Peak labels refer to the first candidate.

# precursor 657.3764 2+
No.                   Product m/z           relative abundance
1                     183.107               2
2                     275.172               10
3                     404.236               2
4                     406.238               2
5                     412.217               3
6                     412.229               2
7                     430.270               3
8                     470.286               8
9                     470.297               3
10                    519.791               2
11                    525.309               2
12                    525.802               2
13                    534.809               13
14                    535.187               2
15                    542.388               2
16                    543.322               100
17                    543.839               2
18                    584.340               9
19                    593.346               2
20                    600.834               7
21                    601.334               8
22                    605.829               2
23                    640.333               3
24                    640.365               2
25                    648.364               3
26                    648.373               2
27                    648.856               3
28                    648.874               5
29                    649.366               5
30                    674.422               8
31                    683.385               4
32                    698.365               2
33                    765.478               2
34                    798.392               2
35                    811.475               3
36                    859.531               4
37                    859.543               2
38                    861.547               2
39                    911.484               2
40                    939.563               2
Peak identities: 275.17 (y2 +KQ) | 674.42 (y6) | 859.53 (y8 +GK) | 430.27 (y8++) | 543.32 (y10++ +PE) | 600.83 (y11++ +D) | 640.33 (b6) | 798.39 (b8 +GT) | 911.48 (b9 +I) | 584.34 (b11++ +KK) | 534.81 (y10-NH3++) | 648.37 (p-H2O++) | 648.86 (p-NH3++) | 412.22 (int(PEGK)) | 601.33 (y11++ isotope)
Best hit: LDPEGKGTIKKQ (99%)
Matched intensity: 74% | Bonds covered: 8 of 11 | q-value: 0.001 | Organism: Mus musculus | Order taken from the database: P3-E4, G5-K6, G7-T8

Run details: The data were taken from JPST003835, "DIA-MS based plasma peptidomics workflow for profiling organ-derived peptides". Organism of origin: Mus musculus. Sample conditions: material: muscle; extract: endogenous peptide extract. Protease digestion: not performed. Source instrument: timsTOF HT.